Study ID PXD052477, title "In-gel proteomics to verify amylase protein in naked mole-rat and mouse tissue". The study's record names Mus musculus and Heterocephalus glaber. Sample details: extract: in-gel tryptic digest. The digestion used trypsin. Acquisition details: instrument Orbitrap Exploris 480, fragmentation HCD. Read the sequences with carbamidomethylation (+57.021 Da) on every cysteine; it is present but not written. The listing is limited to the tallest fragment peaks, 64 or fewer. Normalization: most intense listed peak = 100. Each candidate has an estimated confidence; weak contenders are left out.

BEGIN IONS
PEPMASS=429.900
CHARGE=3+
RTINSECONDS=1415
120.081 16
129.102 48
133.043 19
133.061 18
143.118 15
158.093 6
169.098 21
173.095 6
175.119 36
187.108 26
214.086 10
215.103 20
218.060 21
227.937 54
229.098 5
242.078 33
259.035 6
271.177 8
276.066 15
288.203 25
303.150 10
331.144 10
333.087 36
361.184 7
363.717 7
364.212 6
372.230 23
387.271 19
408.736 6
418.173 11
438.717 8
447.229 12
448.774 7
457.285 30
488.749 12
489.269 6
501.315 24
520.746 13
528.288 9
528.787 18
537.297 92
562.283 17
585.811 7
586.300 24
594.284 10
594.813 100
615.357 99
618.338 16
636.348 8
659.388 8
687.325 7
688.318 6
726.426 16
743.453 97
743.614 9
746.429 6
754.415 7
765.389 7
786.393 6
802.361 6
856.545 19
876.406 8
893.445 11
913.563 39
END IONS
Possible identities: {"VDCGIKNNVIR": "secure, 99%"}
Chemical formula: C53H94N18O17S | Explained intensity: 65% | Bonds covered: 10 of 10 | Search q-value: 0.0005
Peak assignments: C(cam) immonium at 133.04, y1-NH3 at 158.09, y1 at 175.12, a2 at 187.11, b2 at 215.10, int CG at 218.06, y2-NH3 at 271.18, int DC at 276.07, y2 at 288.20, int CGI at 331.14, int DCG at 333.09, y6-NH3²⁺ at 363.72, y6²⁺ at 372.23, y3 at 387.27, y8-NH3²⁺ at 448.77, y8²⁺ at 457.29, y4 at 501.32, y9-NH3²⁺ at 528.79, y9²⁺ at 537.30, y10-H2O²⁺ at 585.81, y10-NH3²⁺ at 586.30, y10²⁺ at 594.81, y5 at 615.36, y6-NH3 at 726.43, y6 at 743.45, y7 at 856.55, y8 at 913.56